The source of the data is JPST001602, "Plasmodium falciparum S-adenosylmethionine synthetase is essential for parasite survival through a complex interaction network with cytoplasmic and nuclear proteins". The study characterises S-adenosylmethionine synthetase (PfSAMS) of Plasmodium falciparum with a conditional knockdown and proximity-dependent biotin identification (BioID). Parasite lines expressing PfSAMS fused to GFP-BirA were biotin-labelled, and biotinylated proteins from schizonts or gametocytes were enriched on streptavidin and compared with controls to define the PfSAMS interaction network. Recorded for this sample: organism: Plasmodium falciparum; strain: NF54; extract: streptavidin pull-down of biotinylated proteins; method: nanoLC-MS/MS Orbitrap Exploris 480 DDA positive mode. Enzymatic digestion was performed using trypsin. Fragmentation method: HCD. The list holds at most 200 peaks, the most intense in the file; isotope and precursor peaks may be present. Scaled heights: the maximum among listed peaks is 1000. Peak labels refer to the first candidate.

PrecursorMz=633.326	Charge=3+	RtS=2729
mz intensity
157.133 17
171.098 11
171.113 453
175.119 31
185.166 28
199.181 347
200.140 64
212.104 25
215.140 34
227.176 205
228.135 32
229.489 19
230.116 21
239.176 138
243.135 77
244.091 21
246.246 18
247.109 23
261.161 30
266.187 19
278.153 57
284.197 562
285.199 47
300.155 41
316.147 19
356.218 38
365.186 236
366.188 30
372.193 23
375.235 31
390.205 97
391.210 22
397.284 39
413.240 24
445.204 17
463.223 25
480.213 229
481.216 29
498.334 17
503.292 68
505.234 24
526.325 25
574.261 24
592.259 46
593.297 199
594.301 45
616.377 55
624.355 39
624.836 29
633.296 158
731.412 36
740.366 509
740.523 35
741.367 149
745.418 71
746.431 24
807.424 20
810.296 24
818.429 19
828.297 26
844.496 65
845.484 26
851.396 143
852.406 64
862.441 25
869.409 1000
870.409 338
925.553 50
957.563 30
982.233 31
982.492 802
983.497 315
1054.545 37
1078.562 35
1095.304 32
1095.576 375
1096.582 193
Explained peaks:
- y1 +R, 175.119
- y3 +TN, 390.205
- y4 +L, 503.292
- y5 +L, 616.377
- y6 +E, 745.418
- y7 +V, 844.496
- y8 +L, 957.563
- b6, 828.297
- y3-H2O, 372.193
- b6-H2O, 810.296
- y3 M+1, 391.210
Suggested sequence: EYEYNELLVELLTNR
Reliability: 90%
Not ruled out: -
Modifications: none
Theoretical neutral mass: 1896.9469 Da
Intensity explained: 6%
Order taken from the database: E1-E6, T13-N14
Probable second peptide in the scan: GILLEFLDSMK, charge 2, m/z 633.35; its peaks: b2 171.113, y2 278.153, b3 284.197, y3 365.186, y4 480.213, b5 526.325, y5 593.297, y6 740.366, y7 869.409, y8 982.492, y9 1095.576